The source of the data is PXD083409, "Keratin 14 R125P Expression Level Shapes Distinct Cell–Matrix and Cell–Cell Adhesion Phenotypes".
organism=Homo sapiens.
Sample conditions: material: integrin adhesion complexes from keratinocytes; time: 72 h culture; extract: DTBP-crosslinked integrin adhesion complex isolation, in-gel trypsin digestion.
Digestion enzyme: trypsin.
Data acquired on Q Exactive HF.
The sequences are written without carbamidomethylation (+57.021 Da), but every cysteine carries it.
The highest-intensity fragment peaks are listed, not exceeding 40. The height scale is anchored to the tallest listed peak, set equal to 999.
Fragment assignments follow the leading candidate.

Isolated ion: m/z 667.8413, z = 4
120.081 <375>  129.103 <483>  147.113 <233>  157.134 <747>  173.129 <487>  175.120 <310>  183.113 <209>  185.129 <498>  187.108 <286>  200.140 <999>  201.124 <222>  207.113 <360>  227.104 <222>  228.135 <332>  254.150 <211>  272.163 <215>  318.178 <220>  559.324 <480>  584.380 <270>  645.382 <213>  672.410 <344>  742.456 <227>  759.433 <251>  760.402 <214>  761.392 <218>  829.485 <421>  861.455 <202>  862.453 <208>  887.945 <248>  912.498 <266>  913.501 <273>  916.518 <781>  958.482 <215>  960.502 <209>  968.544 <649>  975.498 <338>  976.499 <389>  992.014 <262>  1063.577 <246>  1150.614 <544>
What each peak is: 147.113 y1 +K, 968.544 y9, 992.014 y18++, 761.392 y21+++ +VSL, 129.103 y1-H2O
Peptide matches: {"GDVDVSLPEVEGEM(ox)KVPDVDIKGPK": 0.60, "something else": 0.40}